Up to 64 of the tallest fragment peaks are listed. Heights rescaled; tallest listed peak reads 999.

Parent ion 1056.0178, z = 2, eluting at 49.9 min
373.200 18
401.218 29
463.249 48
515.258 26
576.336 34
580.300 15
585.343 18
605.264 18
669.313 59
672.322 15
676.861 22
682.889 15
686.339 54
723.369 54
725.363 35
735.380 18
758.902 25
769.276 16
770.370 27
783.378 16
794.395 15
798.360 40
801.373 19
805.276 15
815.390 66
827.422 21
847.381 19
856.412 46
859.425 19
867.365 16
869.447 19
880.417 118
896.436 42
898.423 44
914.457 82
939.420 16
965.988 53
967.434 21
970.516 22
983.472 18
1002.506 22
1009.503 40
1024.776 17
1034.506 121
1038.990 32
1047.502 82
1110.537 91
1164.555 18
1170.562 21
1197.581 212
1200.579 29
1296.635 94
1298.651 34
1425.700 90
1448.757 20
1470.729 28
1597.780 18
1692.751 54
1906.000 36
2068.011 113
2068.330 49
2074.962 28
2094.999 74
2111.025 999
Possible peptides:
- SAELNK[Carbamyl]EVSTNTAM[Oxidation]IQTSK: 0.90
Error: -0.1 ppm
Matched intensity: 62%
Taxon: Homo sapiens
Observed mass: 2110.021 Da
Marked peaks:
373.200 18 n/a
401.218 29 n/a
463.249 48 y4
515.258 26 n/a
576.336 34 y5
580.300 15 n/a
585.343 18 n/a
605.264 18 n/a
669.313 59 b6-NH3
672.322 15 n/a
676.861 22 n/a
682.889 15 n/a
686.339 54 b6
723.369 54 y6
725.363 35 n/a
735.380 18 n/a
758.902 25 n/a
769.276 16 n/a
770.370 27 n/a
783.378 16 n/a
794.395 15 y7
798.360 40 b7-NH3
801.373 19 n/a
805.276 15 n/a
815.390 66 b7
827.422 21 n/a
847.381 19 n/a
856.412 46 n/a
859.425 19 n/a
867.365 16 n/a
869.447 19 n/a
880.417 118 b16-NH3++
896.436 42 b8-H2O
898.423 44 n/a
914.457 82 b8
939.420 16 n/a
965.988 53 n/a
967.434 21 n/a
970.516 22 n/a
983.472 18 b9-H2O
1002.506 22 n/a
1009.503 40 y9
1024.776 17 n/a
1034.506 121 n/a
1038.990 32 n/a
1047.502 82 p-NH3++
1110.537 91 y10
1164.555 18 n/a
1170.562 21 n/a
1197.581 212 y11
1200.579 29 n/a
1296.635 94 y12
1298.651 34 n/a
1425.700 90 y13
1448.757 20 n/a
1470.729 28 n/a
1597.780 18 n/a
1692.751 54 n/a
1906.000 36 n/a
2068.011 113 n/a
2068.330 49 n/a
2074.962 28 n/a
2094.999 74 n/a
2111.025 999 p

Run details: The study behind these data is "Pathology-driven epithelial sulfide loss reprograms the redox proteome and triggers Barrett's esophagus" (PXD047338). Species: Homo sapiens. Conditions of this sample: material: esophageal biopsy. For digestion, trypsin was used. The peptides were measured on timsTOF Pro 2.